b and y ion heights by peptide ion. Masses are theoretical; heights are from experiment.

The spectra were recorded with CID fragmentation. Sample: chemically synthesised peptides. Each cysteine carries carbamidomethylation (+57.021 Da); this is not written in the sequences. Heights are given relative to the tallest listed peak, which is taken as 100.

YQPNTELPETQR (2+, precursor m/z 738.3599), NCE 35
292.13 | 10 (b2+)
303.18 | 1 (y2+)
372.21 | 1 (y6++)
389.18 | 1 (b3+)
404.23 | 1 (y3+)
436.73 | 1 (y7++)
487.25 | 1 (y8++)
503.22 | 1 (b4+)
533.27 | 2 (y4+)
544.27 | 1 (y9++)
592.80 | 100 (y10++)
604.27 | 1 (b5+)
630.32 | 19 (y5+)
656.83 | 2 (y11++)
733.32 | 1 (b6+)
743.40 | 3 (y6+)
846.40 | 11 (b7+)
872.45 | 4 (y7+)
943.45 | 1 (b8+)
973.49 | 3 (y8+)
1072.49 | 1 (b9+)
1087.54 | 1 (y9+)
1173.54 | 1 (b10+)
1184.59 | 58 (y10+)
1301.60 | 1 (b11+)

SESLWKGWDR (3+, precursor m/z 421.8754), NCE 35
175.12 | 1 (y1+)
217.08 | 13 (b2+)
238.62 | 1 (y3++)
267.13 | 1 (y4++)
290.15 | 1 (y2+)
304.11 | 1 (b3+)
331.17 | 1 (y5++)
366.19 | 2 (b6++)
394.70 | 1 (b7++)
417.20 | 1 (b4+)
476.23 | 1 (y3+)
480.76 | 5 (y7++)
487.74 | 1 (b8++)
524.27 | 100 (y8++)
533.25 | 5 (y4+)
545.25 | 1 (b9++)
588.79 | 2 (y9++)
603.28 | 1 (b5+)
661.34 | 1 (y5+)
731.37 | 1 (b6+)
788.39 | 1 (b7+)
847.42 | 1 (y6+)

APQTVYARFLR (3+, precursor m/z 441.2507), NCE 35
169.10 | 10 (b2+)
175.12 | 1 (y1+)
218.14 | 1 (y3++)
288.20 | 1 (y2+)
296.19 | 2 (y4++)
297.16 | 2 (b3+)
331.71 | 5 (y5++)
398.20 | 2 (b4+)
413.24 | 19 (y6++)
435.27 | 7 (y3+)
444.24 | 1 (b8++)
462.77 | 17 (y7++)
497.27 | 1 (b5+)
513.30 | 61 (y8++)
517.77 | 1 (b9++)
574.32 | 1 (b10++)
577.33 | 100 (y9++)
591.37 | 1 (y4+)
625.85 | 15 (y10++)
660.34 | 1 (b6+)
662.41 | 1 (y5+)
731.37 | 1 (b7+)
825.47 | 1 (y6+)
1034.54 | 1 (b9+)

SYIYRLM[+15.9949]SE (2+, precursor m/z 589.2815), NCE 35
235.09 | 39 (y2+)
251.10 | 54 (b2+)
326.16 | 1 (y5++)
342.18 | 1 (b5++)
364.19 | 34 (b3+)
382.13 | 14 (y3+)
398.72 | 1 (b6++)
407.69 | 1 (y6++)
464.23 | 65 (y7++)
472.24 | 7 (b7++)
495.21 | 19 (y4+)
515.75 | 31 (b8++)
527.25 | 11 (b4+)
545.77 | 24 (y8++)
651.31 | 30 (y5+)
683.35 | 27 (b5+)
796.44 | 30 (b6+)
814.38 | 100 (y6+)
927.46 | 84 (y7+)
943.47 | 85 (b7+)
1030.50 | 14 (b8+)
1090.52 | 1 (y8+)

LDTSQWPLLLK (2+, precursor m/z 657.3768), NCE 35
229.12 | 8 (b2+)
260.20 | 15 (y2+)
292.21 | 1 (y5++)
330.17 | 8 (b3+)
373.28 | 9 (y3+)
385.25 | 1 (y6++)
417.20 | 4 (b4+)
449.28 | 7 (y7++)
486.36 | 6 (y4+)
492.80 | 3 (y8++)
543.32 | 38 (y9++)
545.26 | 32 (b5+)
583.42 | 88 (y5+)
600.83 | 6 (y10++)
731.34 | 31 (b6+)
769.50 | 100 (y6+)
828.39 | 2 (b7+)
897.56 | 26 (y7+)
941.47 | 6 (b8+)
984.59 | 21 (y8+)
1054.56 | 21 (b9+)
1085.64 | 21 (y9+)
1167.64 | 22 (b10+)
1200.66 | 3 (y10+)

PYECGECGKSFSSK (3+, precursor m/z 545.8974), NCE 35
161.09 | 1 (y3++)
234.14 | 6 (y2+)
261.12 | 16 (b2+)
278.14 | 1 (y5++)
321.18 | 3 (y3+)
342.19 | 1 (y6++)
370.70 | 2 (y7++)
390.17 | 11 (b3+)
450.72 | 16 (y8++)
468.25 | 3 (y4+)
541.21 | 1 (b9++)
550.20 | 2 (b4+)
555.28 | 13 (y5+)
584.72 | 1 (b10++)
607.22 | 3 (b5+)
623.76 | 52 (y11++)
658.26 | 1 (b11++)
683.37 | 2 (y6+)
688.28 | 79 (y12++)
701.77 | 1 (b12++)
736.26 | 13 (b6+)
740.39 | 9 (y7+)
745.29 | 3 (b13++)
769.82 | 100 (y13++)
896.29 | 2 (b7+)
900.42 | 5 (y8+)
953.31 | 2 (b8+)
1029.47 | 1 (y9+)
1081.41 | 1 (b9+)
1086.49 | 3 (y10+)
1168.44 | 1 (b10+)
1246.52 | 1 (y11+)
1315.51 | 1 (b11+)
1375.56 | 1 (y12+)

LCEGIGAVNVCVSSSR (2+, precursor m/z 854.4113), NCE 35
262.15 | 2 (y2+)
274.12 | 2 (b2+)
349.18 | 5 (y3+)
403.16 | 4 (b3+)
436.22 | 22 (y4+)
460.19 | 9 (b4+)
504.25 | 1 (y9++)
535.28 | 9 (y5+)
539.77 | 1 (y10++)
568.28 | 1 (y11++)
573.27 | 14 (b5+)
624.82 | 2 (y12++)
630.29 | 5 (b6+)
653.33 | 1 (y13++)
695.31 | 52 (y6+)
701.33 | 12 (b7+)
717.85 | 13 (y14++)
794.38 | 18 (y7+)
797.87 | 6 (y15++)
800.40 | 26 (b8+)
908.43 | 68 (y8+)
914.44 | 6 (b9+)
1007.49 | 40 (y9+)
1013.51 | 24 (b10+)
1078.53 | 19 (y10+)
1135.55 | 100 (y11+)
1173.54 | 5 (b11+)
1248.64 | 8 (y12+)
1272.61 | 12 (b12+)
1305.66 | 13 (y13+)
1359.64 | 3 (b13+)
1434.70 | 8 (y14+)
1446.67 | 2 (b14+)
1533.70 | 1 (b15+)
1594.73 | 1 (y15+)

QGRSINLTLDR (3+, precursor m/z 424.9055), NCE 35
175.12 | 24 (y1+)
186.09 | 1 (b2+)
202.12 | 3 (y3++)
215.11 | 4 (b4++)
252.64 | 11 (y4++)
271.66 | 4 (b5++)
290.15 | 17 (y2+)
309.18 | 8 (y5++)
328.68 | 13 (b6++)
342.19 | 1 (b3+)
366.21 | 6 (y6++)
385.22 | 22 (b7++)
403.23 | 77 (y3+)
429.22 | 1 (b4+)
435.74 | 13 (b8++)
466.26 | 1 (y8++)
492.29 | 2 (b9++)
504.28 | 100 (y4+)
542.30 | 9 (b5+)
544.31 | 2 (y9++)
549.80 | 9 (b10++)
572.83 | 9 (y10++)
617.36 | 24 (y5+)
656.35 | 8 (b6+)
731.40 | 6 (y6+)
769.43 | 4 (b7+)
844.49 | 1 (y7+)
870.48 | 1 (b8+)
931.52 | 1 (y8+)

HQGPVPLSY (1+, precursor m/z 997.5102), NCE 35
323.15 | 2 (b3+)
382.20 | 4 (y3+)
420.20 | 2 (b4+)
479.25 | 100 (y4+)
519.27 | 46 (b5+)
578.32 | 2 (y5+)
616.32 | 2 (b6+)
675.37 | 9 (y6+)
729.40 | 35 (b7+)
732.39 | 47 (y7+)
816.44 | 27 (b8+)
860.45 | 23 (y8+)

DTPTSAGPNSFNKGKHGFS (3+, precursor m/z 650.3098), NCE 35
217.08 | 18 (b2+)
224.10 | 1 (y4++)
253.12 | 3 (y2+)
288.15 | 1 (y5++)
310.14 | 2 (y3+)
314.13 | 1 (b3+)
316.66 | 3 (y6++)
380.71 | 1 (y7++)
415.18 | 7 (b4+)
437.73 | 2 (y8++)
447.20 | 10 (y4+)
502.21 | 7 (b5+)
511.26 | 27 (y9++)
575.29 | 14 (y5+)
630.27 | 33 (b7+)
632.32 | 90 (y6+)
659.31 | 1 (b13++)
660.33 | 25 (y12++)
724.36 | 96 (y14++)
727.33 | 14 (b8+)
760.41 | 9 (y7+)
767.87 | 100 (y15++)
818.40 | 56 (y16++)
820.39 | 4 (b16++)
841.37 | 19 (b9+)
848.91 | 9 (b17++)
874.45 | 15 (y8+)
917.45 | 3 (y18++)
922.44 | 26 (b18++)
928.40 | 3 (b10+)
1021.52 | 1 (y9+)
1075.47 | 2 (b11+)
1108.55 | 4 (y10+)
1189.51 | 1 (b12+)
1319.65 | 1 (y12+)
1374.63 | 1 (b14+)